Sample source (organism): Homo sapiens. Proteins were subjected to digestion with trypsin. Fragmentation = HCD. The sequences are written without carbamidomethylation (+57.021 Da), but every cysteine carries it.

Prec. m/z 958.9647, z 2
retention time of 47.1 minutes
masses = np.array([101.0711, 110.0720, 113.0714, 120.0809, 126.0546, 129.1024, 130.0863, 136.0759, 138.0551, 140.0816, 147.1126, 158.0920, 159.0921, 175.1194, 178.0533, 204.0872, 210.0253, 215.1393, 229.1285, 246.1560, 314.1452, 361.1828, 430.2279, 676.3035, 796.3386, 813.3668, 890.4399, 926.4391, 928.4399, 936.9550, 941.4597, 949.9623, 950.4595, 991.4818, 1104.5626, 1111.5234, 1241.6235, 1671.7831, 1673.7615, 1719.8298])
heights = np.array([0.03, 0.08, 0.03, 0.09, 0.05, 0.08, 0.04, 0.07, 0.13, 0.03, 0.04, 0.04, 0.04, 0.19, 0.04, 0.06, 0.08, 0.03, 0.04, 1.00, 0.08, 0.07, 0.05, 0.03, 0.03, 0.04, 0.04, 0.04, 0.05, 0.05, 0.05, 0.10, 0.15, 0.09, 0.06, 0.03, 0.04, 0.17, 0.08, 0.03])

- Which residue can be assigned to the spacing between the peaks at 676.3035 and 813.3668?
  Taking the difference yields 137.0633, in agreement with histidine (H), residue mass 137.0589.

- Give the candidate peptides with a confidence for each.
  1. (+42.01)-RDTFNHLTTWLEDAR (99%)

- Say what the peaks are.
  * 110.07 = imm H
* 120.08 = imm F
* 158.09 = y1-17
* 159.09 = imm W
* 175.12 = y1
* 215.14 = int LT
* 229.13 = y2-17
* 246.16 = y2
* 314.15 = b2
* 361.18 = y3
* 676.30 = b5
* 796.34 = b6-17
* 813.37 = b6
* 890.44 = y7
* 926.44 = b7
* 949.96 = parent-18^2
* 950.46 = parent-17^2
* 991.48 = y8
* 1104.56 = y9
* 1111.52 = b9-17
* 1241.62 = y10
* 1671.78 = b13